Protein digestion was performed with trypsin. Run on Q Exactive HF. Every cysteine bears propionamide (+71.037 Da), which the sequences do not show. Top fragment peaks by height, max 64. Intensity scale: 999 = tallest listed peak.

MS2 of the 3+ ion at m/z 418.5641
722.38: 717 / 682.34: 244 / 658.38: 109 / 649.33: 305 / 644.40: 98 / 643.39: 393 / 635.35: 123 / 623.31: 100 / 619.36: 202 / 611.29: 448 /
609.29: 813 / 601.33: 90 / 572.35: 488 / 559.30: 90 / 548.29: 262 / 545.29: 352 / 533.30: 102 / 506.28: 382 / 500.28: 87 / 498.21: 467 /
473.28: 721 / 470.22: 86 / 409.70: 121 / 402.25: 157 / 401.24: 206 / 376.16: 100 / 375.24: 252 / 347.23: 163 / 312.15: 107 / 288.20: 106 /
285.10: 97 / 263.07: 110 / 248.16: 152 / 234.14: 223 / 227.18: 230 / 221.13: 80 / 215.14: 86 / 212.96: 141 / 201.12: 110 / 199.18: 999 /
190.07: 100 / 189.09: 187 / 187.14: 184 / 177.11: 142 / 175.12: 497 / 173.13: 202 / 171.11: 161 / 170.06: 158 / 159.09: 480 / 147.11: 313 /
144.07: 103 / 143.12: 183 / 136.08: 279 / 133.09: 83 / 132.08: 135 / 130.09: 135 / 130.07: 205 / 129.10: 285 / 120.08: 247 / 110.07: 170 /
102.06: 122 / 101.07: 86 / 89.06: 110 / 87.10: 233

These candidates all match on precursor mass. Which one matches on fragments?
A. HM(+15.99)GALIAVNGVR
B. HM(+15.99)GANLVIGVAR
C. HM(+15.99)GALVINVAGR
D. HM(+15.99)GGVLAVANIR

Answer D: HM(+15.99)GGVLAVANIR. For the b and y ions, the match counts are 2 for A, 3 for B, 3 for C and 10 for D.

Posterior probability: 99%
Peak identities: immonium H (110.07), y1+ (175.12), b2+ (285.10), y2+ (288.20), y3+ (402.25), a5+ (470.22), y4+ (473.28), b5+ (498.21), y5+ (572.35), b6+ (611.29), y6+ (643.39), b7+ (682.34)